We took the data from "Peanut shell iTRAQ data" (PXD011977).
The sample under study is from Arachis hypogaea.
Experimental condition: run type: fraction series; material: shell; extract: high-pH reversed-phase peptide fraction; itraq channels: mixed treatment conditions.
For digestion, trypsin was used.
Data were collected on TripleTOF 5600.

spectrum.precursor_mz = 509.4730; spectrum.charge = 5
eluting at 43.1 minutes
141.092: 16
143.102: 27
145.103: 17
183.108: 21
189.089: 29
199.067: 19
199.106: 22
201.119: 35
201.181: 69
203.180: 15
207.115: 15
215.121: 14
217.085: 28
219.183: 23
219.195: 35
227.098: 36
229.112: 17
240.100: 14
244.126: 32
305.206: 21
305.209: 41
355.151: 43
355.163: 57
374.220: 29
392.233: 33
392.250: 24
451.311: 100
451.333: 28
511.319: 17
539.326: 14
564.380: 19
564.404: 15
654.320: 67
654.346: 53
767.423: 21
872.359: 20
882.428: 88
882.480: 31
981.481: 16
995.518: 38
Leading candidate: [iTRAQ8plex]-SFDIDLPEQVSESDLIK[iTRAQ8plex]
Confidence: very strong
Could also be: none
Modified residues: an iTRAQ 8-plex tag on the N-terminus and an iTRAQ 8-plex tag on K17
Theoretical neutral mass: 2542.3628 Da
Mass error: -13.4 ppm
Matched intensity: 37%
Precursor neutral mass: 2542.329 Da
Order taken from the database: P7-L15
Annotated peaks: y1 451.311; b5 882.428; int. PEQ 355.163; b3 654.346; cleaved tag 305.209; b6 995.518; b1 392.250; b4 767.423; a2 511.319; y2 564.404; b2 539.326